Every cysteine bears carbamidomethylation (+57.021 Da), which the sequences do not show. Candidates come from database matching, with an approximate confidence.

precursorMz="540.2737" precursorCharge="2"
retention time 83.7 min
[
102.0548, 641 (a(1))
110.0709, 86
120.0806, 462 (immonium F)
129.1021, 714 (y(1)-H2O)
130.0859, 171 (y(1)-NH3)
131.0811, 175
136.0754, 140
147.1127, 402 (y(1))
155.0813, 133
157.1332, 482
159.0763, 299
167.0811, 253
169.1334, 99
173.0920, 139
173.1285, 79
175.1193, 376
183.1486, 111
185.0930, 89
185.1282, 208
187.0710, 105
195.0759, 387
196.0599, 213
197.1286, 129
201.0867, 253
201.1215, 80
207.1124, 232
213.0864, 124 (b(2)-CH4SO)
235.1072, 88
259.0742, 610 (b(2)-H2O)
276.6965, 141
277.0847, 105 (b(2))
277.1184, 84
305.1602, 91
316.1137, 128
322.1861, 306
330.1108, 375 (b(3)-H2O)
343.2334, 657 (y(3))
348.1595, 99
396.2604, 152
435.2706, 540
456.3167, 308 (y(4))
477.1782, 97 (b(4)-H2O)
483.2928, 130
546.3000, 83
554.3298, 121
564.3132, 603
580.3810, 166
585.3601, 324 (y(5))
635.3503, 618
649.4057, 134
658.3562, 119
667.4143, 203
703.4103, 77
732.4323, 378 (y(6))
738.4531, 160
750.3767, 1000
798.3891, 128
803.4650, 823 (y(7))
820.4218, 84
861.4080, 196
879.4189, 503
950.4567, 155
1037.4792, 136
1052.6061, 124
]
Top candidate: EM[Oxidation]AFELPVK
Match probability: 0.99
Chemical formula: C49H78N10O15S; Precursor error: -3.7 ppm; Cleavages seen: 6 of 8; Precursor neutral mass: 1078.533 Da
Probably mixed in: ALKGPLSAEDAELFR [z=3] - 175.1193 y(1) | 185.1282 b(2) | 322.1861 y(2) | 435.2706 y(3) | 564.3132 y(4) | 580.3810 b(6) | 635.3503 y(5) | 667.4143 b(7) | 738.4531 b(8) | 750.3767 y(6) | 879.4189 y(7) | 950.4567 y(8)

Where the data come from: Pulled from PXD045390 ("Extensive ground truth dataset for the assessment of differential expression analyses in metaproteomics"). Proteolysis was carried out with trypsin. Note that the data were acquired on Orbitrap Exploris 480 with HCD fragmentation.